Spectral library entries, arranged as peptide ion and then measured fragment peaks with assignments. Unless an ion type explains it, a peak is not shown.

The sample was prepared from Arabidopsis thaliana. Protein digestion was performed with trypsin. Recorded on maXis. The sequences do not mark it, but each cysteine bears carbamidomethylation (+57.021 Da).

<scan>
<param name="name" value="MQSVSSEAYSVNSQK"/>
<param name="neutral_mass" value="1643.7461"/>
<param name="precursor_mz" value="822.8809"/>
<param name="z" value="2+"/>
<mz>243.080 260.108 329.122 347.137 428.197 446.207 476.245 533.241 662.344 813.874 896.437 1025.491 1112.515 1199.553 1200.560 1385.653</mz>
<abundance>27.4 18.6 17.9 31.3 41.5 15.1 13.6 14.8 36.4 32.4 39.6 21.9 25.5 52.4 76.4 100.0</abundance>
<ann>"b2-NH3" "b2" "b3-H2O" "b3" "b4-H2O" "b4" "y4" "b5" "y6" "parent-H2O^2+" "y8" "y9" "y10" "y11" "y11 iso1" "y13"</ann>
</scan>
Estimated probability: 99%

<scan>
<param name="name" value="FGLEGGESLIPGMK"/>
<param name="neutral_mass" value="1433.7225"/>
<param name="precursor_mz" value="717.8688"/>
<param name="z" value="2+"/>
<mz>318.181 335.174 357.174 432.227 447.223 543.253 545.310 745.425 874.471 931.489 988.512 1117.556 1287.663</mz>
<abundance>8.7 3.3 4.5 100.0 6.0 3.4 9.8 11.6 3.3 12.4 39.2 19.8 3.2</abundance>
<ann>"b3" "y3" "internal-GLEG" "y4" "b4" "b6-H2O" "y5" "y7" "y8" "y9" "y10" "y11" "y13"</ann>
</scan>
Estimated probability: 99%

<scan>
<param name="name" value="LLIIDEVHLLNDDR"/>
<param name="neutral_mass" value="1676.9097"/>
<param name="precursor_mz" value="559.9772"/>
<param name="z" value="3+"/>
<mz>290.148 441.727 519.216 613.296 632.300 669.835 726.380 745.381 882.445 981.502 1110.547 1225.585</mz>
<abundance>35.7 18.0 13.5 14.8 50.3 26.7 25.8 100.0 90.7 21.9 16.3 23.6</abundance>
<ann>"y2" "y7^2+" "y4" "y10^2+" "y5" "y11^2+" "y12^2+" "y6" "y7" "y8" "y9" "y10"</ann>
</scan>
Estimated probability: 99%